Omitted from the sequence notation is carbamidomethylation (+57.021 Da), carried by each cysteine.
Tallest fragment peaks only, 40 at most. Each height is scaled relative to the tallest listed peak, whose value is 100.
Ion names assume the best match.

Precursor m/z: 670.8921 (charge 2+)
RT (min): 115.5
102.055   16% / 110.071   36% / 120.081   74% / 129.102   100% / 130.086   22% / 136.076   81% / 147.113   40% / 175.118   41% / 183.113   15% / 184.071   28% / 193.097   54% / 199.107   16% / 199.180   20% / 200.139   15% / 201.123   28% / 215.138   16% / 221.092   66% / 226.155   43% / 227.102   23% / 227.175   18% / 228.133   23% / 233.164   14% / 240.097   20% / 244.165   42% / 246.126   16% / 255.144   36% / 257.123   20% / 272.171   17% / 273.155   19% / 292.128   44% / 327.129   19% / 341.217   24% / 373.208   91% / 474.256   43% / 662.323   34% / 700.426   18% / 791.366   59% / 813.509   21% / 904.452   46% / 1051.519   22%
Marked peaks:
147.11  y(1) +K
373.21  y(3) +PE
474.26  y(4) +T
700.43  y(6) +LI
813.51  y(7) +L
129.10  y(1)-H2O
130.09  y(1)-NH3
184.07  b(3)-H2O
102.06  E immonium
Call: GSGVNLLLITPEK
Confidence: high
Other candidates: none close
Chemical formula: C60H105N15O19
Calculated monoisotopic mass: 1339.7711 Da
Mass error: -1.1 ppm
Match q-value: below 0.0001
Organism: Schistosoma mansoni
Residues the ladder does not order: G1-L6, P11-E12

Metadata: The biological material was derived from Schistosoma mansoni. Sample details: material: male head; time: adult, 45 days after mouse infection; sex: male. Enzyme used for proteolysis: trypsin.